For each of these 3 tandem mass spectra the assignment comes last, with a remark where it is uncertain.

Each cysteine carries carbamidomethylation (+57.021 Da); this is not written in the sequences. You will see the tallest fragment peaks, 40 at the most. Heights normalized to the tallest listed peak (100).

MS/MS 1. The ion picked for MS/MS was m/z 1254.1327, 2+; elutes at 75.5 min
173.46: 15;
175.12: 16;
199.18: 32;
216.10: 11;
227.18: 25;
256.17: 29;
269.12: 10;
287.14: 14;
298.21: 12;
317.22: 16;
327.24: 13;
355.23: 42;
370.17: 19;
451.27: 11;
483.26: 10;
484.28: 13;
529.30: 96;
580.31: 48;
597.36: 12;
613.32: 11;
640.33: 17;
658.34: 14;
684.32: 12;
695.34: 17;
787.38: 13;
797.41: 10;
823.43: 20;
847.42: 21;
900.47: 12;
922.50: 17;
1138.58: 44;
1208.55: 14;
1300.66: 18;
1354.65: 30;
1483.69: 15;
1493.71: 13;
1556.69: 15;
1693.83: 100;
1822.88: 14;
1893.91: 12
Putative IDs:
#1 IIANTTAEPLETDSEVKDEIYR	secure, 99%
Backbone bonds with an ion: 14 of 21; Taxon: Fusobacterium nucleatum; Measured neutral mass: 2506.251 Da; Residues whose order the peaks leave open: N4-T6, P9-L10, T12-D13, S14-E15, I20-Y21
Peak annotations:
y1 175.12
y3 451.27
y4 580.31
y5 695.34
y6 823.43
y7 922.50
y9 1138.58
y11 1354.65
y12 1483.69
y14 1693.83
y14²⁺ 847.42
y15 1822.88
y16 1893.91
b2 227.18
b3 298.21
b8-NH3 797.41
a2 199.18
int NT 216.10
int ANT-H2O 269.12
int ANT 287.14

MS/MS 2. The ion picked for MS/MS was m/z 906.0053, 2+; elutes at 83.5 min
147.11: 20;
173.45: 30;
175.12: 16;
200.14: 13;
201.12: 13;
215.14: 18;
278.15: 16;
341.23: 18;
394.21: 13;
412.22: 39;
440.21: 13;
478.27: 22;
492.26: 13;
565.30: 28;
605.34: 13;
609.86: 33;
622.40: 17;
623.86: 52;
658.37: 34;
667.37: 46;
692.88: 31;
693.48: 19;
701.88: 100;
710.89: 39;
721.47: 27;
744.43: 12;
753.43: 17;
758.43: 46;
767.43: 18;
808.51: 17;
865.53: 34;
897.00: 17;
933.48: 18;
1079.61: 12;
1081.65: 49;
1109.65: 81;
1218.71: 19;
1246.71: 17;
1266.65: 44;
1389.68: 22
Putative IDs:
#1 RALPLAVSGPFHSSLMK	favoured, 70%
#2 RAIPLAVSGPFHSSLMK	outside chance, 25%
Measured neutral mass: 1809.996 Da
Peak annotations, taking the likeliest candidate:
y1 147.11
y2 278.15
y4 478.27
y5 565.30
b3 341.23
b6 622.40
b7 721.47
b8 808.51
b9 865.53
b11 1109.65
b12 1246.71
b12²⁺ 623.86
b13²⁺ 667.37
b14²⁺ 710.89
b15²⁺ 767.43
b13-H2O²⁺ 658.37
b14-H2O²⁺ 701.88
b15-H2O²⁺ 758.43
a7 693.48
a11 1081.65
a12 1218.71
precursor-H2O²⁺ 897.00
int SL 201.12

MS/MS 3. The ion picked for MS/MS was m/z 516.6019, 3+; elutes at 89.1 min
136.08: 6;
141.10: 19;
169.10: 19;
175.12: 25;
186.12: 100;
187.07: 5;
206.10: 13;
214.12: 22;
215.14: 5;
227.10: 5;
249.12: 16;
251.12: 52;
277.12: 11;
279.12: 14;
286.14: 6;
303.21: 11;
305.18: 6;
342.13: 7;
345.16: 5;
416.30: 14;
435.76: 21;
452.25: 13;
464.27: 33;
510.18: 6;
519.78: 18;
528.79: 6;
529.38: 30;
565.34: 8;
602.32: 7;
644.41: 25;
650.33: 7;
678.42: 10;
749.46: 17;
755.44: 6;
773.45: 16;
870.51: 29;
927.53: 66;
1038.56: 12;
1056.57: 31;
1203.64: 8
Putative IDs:
#1 NVMFEGPEDLLKR	secure, 99%
Backbone bonds with an ion: 11 of 12; Taxon: Fusobacterium nucleatum; Measured neutral mass: 1546.784 Da; Residues whose order the peaks leave open: N1-V2
Peak annotations:
y1 175.12
y2 303.21
y3 416.30
y4 529.38
y5 644.41
y6 773.45
y7 870.51
y7²⁺ 435.76
y8 927.53
y8²⁺ 464.27
y9 1056.57
y9²⁺ 528.79
y10 1203.64
y10²⁺ 602.32
b2 214.12
b3 345.16
y6-H2O 755.44
y9-H2O 1038.56
y9-H2O²⁺ 519.78
a2 186.12
int EG 187.07
int PE 227.10
int FE-CO 249.12
int MF-CO 251.12
int FE 277.12
int MF 279.12
int PED 342.13

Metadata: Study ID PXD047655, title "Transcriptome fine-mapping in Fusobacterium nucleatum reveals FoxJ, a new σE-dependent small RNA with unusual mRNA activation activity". Source organism: Fusobacterium nucleatum subsp. nucleatum ATCC 23726. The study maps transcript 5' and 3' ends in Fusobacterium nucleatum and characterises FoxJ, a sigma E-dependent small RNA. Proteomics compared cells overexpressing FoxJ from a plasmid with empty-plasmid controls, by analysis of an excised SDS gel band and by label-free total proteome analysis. Digestion protease: trypsin. Acquisition: HCD on Orbitrap Fusion.